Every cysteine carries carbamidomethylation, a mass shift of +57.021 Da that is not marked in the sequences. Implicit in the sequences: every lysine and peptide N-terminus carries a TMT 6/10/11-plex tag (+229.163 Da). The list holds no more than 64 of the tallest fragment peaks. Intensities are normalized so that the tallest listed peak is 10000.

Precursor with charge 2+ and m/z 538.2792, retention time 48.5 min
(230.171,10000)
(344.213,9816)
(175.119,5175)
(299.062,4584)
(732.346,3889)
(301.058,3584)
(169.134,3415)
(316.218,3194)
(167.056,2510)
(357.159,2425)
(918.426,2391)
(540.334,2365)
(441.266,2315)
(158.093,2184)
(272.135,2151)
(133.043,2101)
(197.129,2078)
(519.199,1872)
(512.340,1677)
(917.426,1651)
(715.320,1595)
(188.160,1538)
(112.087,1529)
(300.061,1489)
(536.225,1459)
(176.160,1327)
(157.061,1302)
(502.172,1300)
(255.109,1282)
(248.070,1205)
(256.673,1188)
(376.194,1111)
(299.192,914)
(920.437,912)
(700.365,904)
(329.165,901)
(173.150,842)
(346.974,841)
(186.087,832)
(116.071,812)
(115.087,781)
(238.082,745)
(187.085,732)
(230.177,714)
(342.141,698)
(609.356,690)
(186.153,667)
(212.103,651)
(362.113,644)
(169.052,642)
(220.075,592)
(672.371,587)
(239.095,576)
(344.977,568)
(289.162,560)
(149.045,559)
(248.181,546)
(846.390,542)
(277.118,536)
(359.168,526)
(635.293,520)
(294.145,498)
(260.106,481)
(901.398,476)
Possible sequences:
1. NPVCSNR	confident, 99%
Modified residues: only the fixed ones; Precursor error: -0.4 ppm; Explained intensity: 55%; Bond coverage: 6 of 6; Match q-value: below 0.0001; Protein match: DNA replication licensing factor Mcm6 (Mcm6, Q9V461); Residues: 176-182
Assigned peaks: 230.171 (cleaved tag) | 344.213 (b(1)) | 175.119 (y(1)) | 732.346 (y(6)) | 316.218 (a(1)) | 357.159 (PVC internal) | 540.334 (b(3)) | 441.266 (b(2)) | 158.093 (y(1)-NH3) | 272.135 (y(2)-NH3) | 133.043 (immonium C(cam)) | 519.199 (y(4)-NH3) | 512.340 (a(3)) | 715.320 (y(6)-NH3) | 112.087 (immonium R-NH3) | 536.225 (y(4)) | 376.194 (y(3)) | 700.365 (b(4)) | 362.113 (CSN internal) | 672.371 (a(4)) | 289.162 (y(2)) | 359.168 (y(3)-NH3) | 635.293 (y(5))

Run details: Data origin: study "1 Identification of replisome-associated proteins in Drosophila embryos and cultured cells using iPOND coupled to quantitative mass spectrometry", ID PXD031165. Sample from Drosophila melanogaster. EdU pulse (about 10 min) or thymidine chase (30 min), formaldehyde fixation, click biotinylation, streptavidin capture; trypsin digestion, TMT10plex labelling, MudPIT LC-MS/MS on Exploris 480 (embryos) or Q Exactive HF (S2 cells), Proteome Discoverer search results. The protease used was trypsin. MS/MS fragmentation: HCD.